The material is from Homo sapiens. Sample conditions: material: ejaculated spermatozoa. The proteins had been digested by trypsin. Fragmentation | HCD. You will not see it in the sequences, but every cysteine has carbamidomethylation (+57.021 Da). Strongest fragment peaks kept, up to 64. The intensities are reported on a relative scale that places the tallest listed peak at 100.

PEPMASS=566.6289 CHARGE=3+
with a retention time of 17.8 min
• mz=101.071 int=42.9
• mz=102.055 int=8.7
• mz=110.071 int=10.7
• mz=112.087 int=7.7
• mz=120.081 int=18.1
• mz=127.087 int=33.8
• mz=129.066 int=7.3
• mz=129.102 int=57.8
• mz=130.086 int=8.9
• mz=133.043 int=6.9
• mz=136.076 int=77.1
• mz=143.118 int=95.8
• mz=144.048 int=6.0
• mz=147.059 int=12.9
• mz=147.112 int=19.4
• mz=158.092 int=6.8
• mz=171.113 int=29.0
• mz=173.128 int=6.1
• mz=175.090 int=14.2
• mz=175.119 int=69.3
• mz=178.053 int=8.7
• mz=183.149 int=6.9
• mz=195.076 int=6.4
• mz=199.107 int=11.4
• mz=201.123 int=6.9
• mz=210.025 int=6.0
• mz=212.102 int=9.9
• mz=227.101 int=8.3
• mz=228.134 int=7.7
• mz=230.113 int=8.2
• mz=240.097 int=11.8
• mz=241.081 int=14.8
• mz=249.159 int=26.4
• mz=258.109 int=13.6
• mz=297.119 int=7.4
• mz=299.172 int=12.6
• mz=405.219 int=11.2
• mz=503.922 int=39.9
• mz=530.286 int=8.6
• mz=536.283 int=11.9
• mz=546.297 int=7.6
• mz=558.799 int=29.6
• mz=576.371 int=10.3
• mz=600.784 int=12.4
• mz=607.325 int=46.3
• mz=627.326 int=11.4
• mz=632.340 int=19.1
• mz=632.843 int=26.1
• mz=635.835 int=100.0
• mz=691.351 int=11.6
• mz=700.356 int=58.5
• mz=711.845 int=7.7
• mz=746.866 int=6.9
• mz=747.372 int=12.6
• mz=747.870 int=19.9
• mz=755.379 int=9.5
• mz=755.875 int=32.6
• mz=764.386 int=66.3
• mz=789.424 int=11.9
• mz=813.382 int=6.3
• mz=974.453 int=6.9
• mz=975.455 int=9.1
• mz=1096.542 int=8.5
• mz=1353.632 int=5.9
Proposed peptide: AVQEGPGGGRGPVFVDR (99%)
Modifications: none
Precursor error: +0.2 ppm
Intensity explained: 56%
Bonds covered: 9 of 16
Protein: Cilia- and flagella- associated protein 210 (CFAP210, Q0VFZ6)
Position in protein: 496-512
Taxon: Homo sapiens
Observed mass: 1696.865 Da
Fragment annotation:
101.071: imm. Q
102.055: imm. E
112.087: imm. R-NH3
120.081: imm. F
143.118: a2+
158.092: y1-NH3+
171.113: b2+
175.119: y1+
212.102: internal GPG
228.134: internal VQ
230.113: internal QE-CO
240.097: internal QE-H2O
258.109: internal QE
299.172: b3+
530.286: y10++
536.283: y4+
558.799: y11++
607.325: y12++
627.326: y13-NH3++
635.835: y13++
691.351: y14-H2O++
700.356: y14++
755.379: y15-H2O++
755.875: y15-NH3++
764.386: y15++
789.424: y7+